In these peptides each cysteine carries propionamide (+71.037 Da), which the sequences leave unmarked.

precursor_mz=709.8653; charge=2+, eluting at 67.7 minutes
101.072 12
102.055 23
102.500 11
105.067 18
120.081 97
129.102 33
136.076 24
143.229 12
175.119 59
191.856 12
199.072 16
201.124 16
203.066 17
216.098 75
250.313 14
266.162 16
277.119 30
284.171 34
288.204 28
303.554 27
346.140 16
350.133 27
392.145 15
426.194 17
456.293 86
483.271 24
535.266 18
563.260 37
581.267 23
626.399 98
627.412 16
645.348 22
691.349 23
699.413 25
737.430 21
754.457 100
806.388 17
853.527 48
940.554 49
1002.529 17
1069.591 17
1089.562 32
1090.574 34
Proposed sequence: SDFESVQGLPALR
Match probability: 99%
Modified residues: none
Molecular formula: C62H99N17O21
Error: -2.9 ppm
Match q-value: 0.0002
Protein: SCARB2 protein (SCARB2, A6QQP4)
Position in protein: 282-294
Protein's organism: Bos taurus
Residues the ladder does not order: S1-D2, G8-L9, P10-A11
Labelled peaks: 101.072: Imm-Q, 102.055: Imm-E, 120.081: Imm-F, 175.119: y(1)+, 203.066: b(2)+, 277.119: FE internal, 288.204: y(2)+, 350.133: b(3)+, 392.145: DFE internal, 456.293: y(4)+, 626.399: y(6)+, 737.430: y(7)-NH3+, 754.457: y(7)+, 853.527: y(8)+, 940.554: y(9)+, 1069.591: y(10)+

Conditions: The biological source of the sample is Bos taurus. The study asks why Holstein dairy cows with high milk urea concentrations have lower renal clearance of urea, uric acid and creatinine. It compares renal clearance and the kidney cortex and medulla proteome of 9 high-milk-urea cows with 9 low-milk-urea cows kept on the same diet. The sample: strain: German Holstein; material: kidney cortex and medulla; medium: total mixed ration, 15% crude protein. Digestion was done with trypsin. Which instrument? Q Exactive HF.